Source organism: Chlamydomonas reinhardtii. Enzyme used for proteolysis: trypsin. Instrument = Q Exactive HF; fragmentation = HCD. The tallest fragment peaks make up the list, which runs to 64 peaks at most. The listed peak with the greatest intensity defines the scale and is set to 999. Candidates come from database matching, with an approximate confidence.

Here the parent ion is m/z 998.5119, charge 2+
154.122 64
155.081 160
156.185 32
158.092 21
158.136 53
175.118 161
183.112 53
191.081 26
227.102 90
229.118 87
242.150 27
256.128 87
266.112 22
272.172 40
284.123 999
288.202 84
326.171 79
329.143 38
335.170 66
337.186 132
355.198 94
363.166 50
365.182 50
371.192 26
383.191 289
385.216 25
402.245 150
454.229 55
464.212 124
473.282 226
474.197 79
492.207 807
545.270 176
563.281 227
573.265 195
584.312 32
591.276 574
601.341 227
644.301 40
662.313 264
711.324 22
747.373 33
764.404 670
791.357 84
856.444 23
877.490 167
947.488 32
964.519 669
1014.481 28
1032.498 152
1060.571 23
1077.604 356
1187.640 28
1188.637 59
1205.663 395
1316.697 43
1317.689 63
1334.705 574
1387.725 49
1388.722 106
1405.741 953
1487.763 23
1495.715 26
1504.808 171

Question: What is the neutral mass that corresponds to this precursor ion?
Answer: Mass (neutral) 1995.009 Da, computed as (m/z − 1.00728) × 2.

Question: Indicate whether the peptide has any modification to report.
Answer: Yes, the peptide is modified: cyclisation to pyroglutamate on the N-terminus.

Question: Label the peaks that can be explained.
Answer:
175.118 y1+
288.202 y2+
402.245 y3+
473.282 y4+
601.341 y5+
764.404 y6+
877.490 y7+
964.519 y8+
1077.604 y9+
1205.663 y10+
1334.705 y11+
1405.741 y12+
1504.808 y13+
266.112 b3+
363.166 b4+
492.207 b5+
591.276 b6+
662.313 b7+
791.357 b8+
1032.498 b10+
158.092 y1-NH3+
385.216 y3-NH3+
584.312 y5-NH3+
747.373 y6-NH3+
947.488 y8-NH3+
1060.571 y9-NH3+
1187.640 y10-H2O+
1188.637 y10-NH3+
1316.697 y11-H2O+
1317.689 y11-NH3+
1387.725 y12-H2O+
1388.722 y12-NH3+
191.081 b2-H2O+
474.197 b5-H2O+
573.265 b6-H2O+
644.301 b7-H2O+
1014.481 b10-H2O+
335.170 a4+
464.212 a5+
563.281 a6+
155.081 int. PG
227.102 int. PE
229.118 int. EV
242.150 int. QL
284.123 int. GPE
326.171 int. PEV
329.143 int. AEQ
371.192 int. EQL
383.191 int. GPEV

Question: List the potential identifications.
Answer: (pyro)-QPGPEVAEQLSIYQANLR
Reliability: very strong, 99%

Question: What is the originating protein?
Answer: Cilia- and flagella-associated protein 58 (CFAP58, A8HUA1), residues 757 to 774 (shared; other genes: 1).

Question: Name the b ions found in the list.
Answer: b3, b4, b5, b6, b7, b8 and b10.